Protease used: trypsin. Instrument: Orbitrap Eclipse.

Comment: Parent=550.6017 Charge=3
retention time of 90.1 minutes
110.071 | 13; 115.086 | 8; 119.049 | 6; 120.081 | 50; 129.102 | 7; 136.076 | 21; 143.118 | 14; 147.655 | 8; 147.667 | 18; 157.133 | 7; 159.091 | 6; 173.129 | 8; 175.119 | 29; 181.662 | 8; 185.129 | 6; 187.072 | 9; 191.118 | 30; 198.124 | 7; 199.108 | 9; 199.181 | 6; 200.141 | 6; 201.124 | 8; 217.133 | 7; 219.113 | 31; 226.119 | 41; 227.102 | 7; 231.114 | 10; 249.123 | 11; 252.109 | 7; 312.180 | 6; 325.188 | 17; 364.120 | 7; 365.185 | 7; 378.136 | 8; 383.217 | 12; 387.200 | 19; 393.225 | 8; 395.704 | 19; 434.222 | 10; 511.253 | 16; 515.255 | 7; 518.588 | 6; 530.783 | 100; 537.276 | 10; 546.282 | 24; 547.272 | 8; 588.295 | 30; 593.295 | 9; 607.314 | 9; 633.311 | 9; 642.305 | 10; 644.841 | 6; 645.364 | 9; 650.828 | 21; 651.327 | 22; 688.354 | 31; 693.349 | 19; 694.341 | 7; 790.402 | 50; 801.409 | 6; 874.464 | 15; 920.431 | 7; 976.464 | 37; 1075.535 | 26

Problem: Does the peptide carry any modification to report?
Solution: Nope.

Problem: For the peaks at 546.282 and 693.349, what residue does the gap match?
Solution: That is a gap of 147.067, so it matches phenylalanine (F) (residue mass 147.068).

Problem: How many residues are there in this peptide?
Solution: It contains 14 residues.

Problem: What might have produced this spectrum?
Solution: FAMPQVGEPFYAHR, confident, 99%

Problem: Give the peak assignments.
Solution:
110.071,Imm-H
120.081,Imm-F
136.076,Imm-Y
175.119,y1+
187.072,int. GE
191.118,a2+
198.124,int. PQ-CO
199.108,int. EP-CO
219.113,b2+
226.119,int. PQ
227.102,int. EP
312.180,y2+
325.188,int. PQV
383.217,y3+
395.704,y6++
434.222,y11+++
511.253,int. PQVGE
546.282,y4+
593.295,y10-H2O++
650.828,y11++
651.327,y11++ isotope
693.349,y5+
790.402,y6+
976.464,y8+
1075.535,y9+